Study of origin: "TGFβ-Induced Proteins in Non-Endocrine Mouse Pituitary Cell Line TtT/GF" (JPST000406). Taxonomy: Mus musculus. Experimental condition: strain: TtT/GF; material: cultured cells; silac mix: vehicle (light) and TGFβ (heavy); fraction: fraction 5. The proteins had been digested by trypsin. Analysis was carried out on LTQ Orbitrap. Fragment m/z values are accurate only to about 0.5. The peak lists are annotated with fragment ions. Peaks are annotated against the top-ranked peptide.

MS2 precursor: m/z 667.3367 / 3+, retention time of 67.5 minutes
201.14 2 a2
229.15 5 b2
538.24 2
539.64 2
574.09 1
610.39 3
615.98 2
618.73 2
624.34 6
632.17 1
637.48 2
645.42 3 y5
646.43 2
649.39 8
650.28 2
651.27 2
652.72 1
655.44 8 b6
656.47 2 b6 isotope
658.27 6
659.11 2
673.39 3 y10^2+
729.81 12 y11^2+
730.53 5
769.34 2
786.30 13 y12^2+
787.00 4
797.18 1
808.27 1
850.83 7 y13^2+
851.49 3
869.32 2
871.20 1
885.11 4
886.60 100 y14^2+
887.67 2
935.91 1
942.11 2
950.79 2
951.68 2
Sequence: VEAELLPQC(cam)WEQINHK(+6)
ID confidence: confident
Formula: C82[13C]6H136N24O27S
Precursor error: -2.3 ppm
Explained intensity: 67%
Protein match: RAB11-binding protein RELCH (Relch, Q148V7)
Protein positions: 597-612
Species: Mus musculus
Stretches of unproven order: V1-E2, P7-E11, Q12-K16